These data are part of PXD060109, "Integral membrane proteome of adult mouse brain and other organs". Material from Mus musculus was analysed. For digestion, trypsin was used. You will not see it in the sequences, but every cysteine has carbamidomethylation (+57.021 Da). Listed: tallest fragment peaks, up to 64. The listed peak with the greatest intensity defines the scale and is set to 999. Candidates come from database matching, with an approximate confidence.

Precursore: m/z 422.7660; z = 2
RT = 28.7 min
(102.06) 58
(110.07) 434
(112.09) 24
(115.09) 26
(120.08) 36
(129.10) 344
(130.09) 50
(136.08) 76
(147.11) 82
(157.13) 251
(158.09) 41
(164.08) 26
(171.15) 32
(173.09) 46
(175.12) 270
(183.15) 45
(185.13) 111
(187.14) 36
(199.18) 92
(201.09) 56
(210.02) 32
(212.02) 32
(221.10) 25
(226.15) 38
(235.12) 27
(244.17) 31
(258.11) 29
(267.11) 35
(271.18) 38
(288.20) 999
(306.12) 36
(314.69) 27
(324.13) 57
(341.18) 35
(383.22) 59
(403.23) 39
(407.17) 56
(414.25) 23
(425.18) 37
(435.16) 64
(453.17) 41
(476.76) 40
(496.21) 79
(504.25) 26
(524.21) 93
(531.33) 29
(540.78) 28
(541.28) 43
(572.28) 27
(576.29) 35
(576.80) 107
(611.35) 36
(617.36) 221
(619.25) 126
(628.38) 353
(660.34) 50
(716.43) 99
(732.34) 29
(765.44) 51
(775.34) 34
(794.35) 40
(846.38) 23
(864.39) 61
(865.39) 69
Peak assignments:
175.12 y1
617.36 y5
716.43 y6
158.09 y1-17
414.25 parent-17^2
102.06 immonium E
112.09 immonium R-17
Assignment: KVTVIER
Confidence: moderate
Close rivals: KVTVEIR (very weak)
Two adjacent residues could be the other way round.
Further peaks fit a co-eluting peptide: IAEGEHPKDIR (3+), giving b2 185.13, y2 288.20, y3 403.23, y4 531.33, y5 628.38, y6 765.44